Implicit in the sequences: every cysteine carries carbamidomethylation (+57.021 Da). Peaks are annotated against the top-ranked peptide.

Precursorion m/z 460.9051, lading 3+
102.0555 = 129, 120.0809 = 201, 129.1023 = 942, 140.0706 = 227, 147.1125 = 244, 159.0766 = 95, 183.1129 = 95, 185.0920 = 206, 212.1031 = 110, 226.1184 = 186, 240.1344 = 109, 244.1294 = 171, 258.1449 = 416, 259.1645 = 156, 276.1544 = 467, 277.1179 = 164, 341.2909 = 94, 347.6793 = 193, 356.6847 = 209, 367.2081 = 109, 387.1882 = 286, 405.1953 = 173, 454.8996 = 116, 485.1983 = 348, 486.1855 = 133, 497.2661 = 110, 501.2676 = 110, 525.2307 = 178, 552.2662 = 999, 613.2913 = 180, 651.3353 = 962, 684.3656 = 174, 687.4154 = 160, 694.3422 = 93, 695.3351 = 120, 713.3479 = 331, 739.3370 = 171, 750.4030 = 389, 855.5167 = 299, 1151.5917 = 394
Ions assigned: 102.0555 immonium E | 120.0809 immonium F | 129.1023 y1-H2O | 147.1125 y1 | 159.0766 internal-SA | 212.1031 b2-H2O | 244.1294 internal-DK | 258.1449 y2-H2O | 276.1544 y2 | 277.1179 internal-FE | 356.6847 b7-H2O++ | 387.1882 y3-H2O | 405.1953 y3 | 454.8996 precursor-H2O+++ | 485.1983 b5-H2O | 486.1855 b5-NH3 | 497.2661 y8++ | 552.2662 y4 | 613.2913 b6-H2O | 651.3353 y5 | 713.3479 b7-NH3 | 750.4030 y6 | 1151.5917 y10
Candidate peptides:
#1 QTSADKVVFEEK (prob. 99%)
Modifications: none
Molecular formula: C60H97N15O22
Calculated mass: 1379.6933 Da
Mass error: +0.2 ppm
Bond coverage: 8 of 11
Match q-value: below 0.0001

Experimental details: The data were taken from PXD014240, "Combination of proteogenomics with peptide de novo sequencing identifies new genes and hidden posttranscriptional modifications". Species: Sordaria macrospora. Recorded for this sample: strain: R19027 (wild type); genotype: wild type; genome: PRJNA391581; material: mycelium; time: 7 days; medium: BMM liquid medium; method: trypsin digestion, pH 8. The protein sample was treated with trypsin for digestion.